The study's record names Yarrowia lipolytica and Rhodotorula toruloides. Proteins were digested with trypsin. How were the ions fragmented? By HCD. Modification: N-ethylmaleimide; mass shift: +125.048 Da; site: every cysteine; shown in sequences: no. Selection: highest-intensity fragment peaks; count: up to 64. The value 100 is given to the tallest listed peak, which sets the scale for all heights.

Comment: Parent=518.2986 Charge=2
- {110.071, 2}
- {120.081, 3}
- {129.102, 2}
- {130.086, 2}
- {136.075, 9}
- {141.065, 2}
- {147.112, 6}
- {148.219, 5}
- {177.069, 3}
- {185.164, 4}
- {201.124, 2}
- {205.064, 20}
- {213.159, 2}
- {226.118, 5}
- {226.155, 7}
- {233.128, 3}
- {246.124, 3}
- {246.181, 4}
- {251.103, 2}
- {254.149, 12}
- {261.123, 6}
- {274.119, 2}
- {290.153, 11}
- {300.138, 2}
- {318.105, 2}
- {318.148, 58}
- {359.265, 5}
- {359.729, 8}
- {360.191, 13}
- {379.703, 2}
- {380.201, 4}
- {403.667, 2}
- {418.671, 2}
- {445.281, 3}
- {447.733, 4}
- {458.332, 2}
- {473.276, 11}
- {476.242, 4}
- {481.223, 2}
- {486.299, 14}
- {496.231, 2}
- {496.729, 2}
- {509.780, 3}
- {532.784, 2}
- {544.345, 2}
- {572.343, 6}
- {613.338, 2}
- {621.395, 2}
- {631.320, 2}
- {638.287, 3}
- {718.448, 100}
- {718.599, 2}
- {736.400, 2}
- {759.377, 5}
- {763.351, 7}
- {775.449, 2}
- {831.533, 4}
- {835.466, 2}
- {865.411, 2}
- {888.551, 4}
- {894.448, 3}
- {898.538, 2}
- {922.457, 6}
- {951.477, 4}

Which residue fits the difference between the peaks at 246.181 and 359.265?
A residue mass of 113.084, that of leucine or isoleucine (L/I), matches the observed gap of 113.084.

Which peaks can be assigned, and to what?
147.112 [y1], 246.181 [y2], 359.265 [y3], 458.332 [y4], 621.395 [y5], 718.448 [y6], 359.729 [y6++], 831.533 [y7], 888.551 [y8], 205.064 [b2], 318.148 [b3], 129.102 [y1-H2O], 130.086 [y1-NH3], 141.065 [b2-CH4SO], 254.149 [b3-CH4SO], 300.138 [b3-H2O], 177.069 [a2], 290.153 [a3], 486.299 [precursor-CH4SO++], 509.780 [precursor-NH3++], 185.164 [int(VI-CO)], 213.159 [int(VI)], 233.128 [int(PY-CO)], 261.123 [int(PY)], 360.191 [int(PYV)], 473.276 [int(IPYV)], 572.343 [int(PYVIV)], 136.075 [imm Y]

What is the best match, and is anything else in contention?
M(+15.99)GIPYVIVK
Match confidence: 99%
Other possibilities: n/a

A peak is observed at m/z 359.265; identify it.
The peak at m/z 359.265 comes from y3, that is, the last 3 residues (IVK), charge 1+.

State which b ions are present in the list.
b2 and b3.